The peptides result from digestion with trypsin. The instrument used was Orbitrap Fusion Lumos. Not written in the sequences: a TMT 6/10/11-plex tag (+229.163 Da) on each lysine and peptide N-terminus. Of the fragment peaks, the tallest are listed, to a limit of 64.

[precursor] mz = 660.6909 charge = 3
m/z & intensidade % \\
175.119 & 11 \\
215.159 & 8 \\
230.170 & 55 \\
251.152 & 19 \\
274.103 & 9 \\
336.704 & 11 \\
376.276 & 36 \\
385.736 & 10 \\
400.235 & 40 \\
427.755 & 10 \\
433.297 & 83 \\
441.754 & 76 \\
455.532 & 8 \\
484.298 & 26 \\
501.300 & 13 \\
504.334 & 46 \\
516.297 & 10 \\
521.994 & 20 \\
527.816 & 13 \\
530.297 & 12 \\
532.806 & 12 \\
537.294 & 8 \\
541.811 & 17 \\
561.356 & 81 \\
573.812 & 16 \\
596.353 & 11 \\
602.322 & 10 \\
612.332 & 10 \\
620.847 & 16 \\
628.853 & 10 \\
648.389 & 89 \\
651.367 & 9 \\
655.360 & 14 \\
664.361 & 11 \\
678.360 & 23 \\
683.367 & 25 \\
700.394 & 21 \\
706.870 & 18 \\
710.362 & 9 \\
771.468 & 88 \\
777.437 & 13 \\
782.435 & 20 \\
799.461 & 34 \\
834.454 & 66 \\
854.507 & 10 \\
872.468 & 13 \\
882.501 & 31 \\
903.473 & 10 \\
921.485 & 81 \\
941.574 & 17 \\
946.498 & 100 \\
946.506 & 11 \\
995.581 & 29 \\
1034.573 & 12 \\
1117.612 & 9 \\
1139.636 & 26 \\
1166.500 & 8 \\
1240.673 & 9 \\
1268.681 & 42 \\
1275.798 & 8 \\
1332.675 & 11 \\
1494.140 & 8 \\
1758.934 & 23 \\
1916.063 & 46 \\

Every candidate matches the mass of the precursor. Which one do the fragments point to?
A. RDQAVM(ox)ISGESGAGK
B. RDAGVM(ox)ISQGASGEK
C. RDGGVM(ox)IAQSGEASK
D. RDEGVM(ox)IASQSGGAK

Chosen: A (RDQAVM(ox)ISGESGAGK).

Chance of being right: 0.99
Peak annotations:
230.17: whole tag
251.15: b2²⁺
274.10: internal-SGE
376.28: y1
400.24: b5²⁺
433.30: y2
501.30: b2
504.33: y3
530.30: b7²⁺
561.36: y4
573.81: b8²⁺
602.32: b9²⁺
612.33: b3-NH3
648.39: y5
683.37: b4-NH3
700.39: b4
710.36: b11²⁺
771.47: a5
777.44: y6
782.44: b5-NH3
799.46: b5
834.45: y7
882.50: b6-CH4SO
903.47: y8-H2O
921.49: y8
946.50: b6
995.58: b7-CH4SO
1034.57: y9
1117.61: y10-CH4SO
1139.64: b9-CH4SO
1268.68: b10-CH4SO
1332.68: b10